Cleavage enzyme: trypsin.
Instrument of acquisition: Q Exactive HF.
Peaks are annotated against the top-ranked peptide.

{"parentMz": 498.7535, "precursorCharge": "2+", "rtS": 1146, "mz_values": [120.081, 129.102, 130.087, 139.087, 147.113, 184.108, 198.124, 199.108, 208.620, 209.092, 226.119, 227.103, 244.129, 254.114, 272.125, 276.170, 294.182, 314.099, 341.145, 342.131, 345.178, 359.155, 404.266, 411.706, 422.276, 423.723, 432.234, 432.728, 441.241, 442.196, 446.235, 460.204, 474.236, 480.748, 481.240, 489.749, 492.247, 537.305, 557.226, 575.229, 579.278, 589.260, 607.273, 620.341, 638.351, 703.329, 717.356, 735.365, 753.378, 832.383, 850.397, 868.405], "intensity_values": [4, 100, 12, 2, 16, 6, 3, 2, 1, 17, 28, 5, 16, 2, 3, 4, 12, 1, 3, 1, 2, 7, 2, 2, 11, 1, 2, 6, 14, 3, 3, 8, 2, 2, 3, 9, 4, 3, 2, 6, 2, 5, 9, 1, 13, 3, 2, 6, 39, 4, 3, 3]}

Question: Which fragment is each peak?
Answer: 147.113 y1, 294.182 y2, 422.276 y3, 537.305 y4, 638.351 y5, 753.378 y6, 441.241 y7++, 244.129 b2, 359.155 b3, 460.204 b4, 575.229 b5, 703.329 b6, 850.397 b7, 129.102 y1-H2O, 130.087 y1-NH3, 276.170 y2-H2O, 404.266 y3-H2O, 620.341 y5-H2O, 735.365 y6-H2O, 432.234 y7-H2O++, 432.728 y7-NH3++, 226.119 b2-H2O, 227.103 b2-NH3, 341.145 b3-H2O, 342.131 b3-NH3, 442.196 b4-H2O, 557.226 b5-H2O, 832.383 b7-H2O, 489.749 precursor-H2O++, 345.178 KDT internal, 492.247 TDKF internal, 120.081 immonium F

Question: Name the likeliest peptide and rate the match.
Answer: DKDTDKFK (prob. 0.99)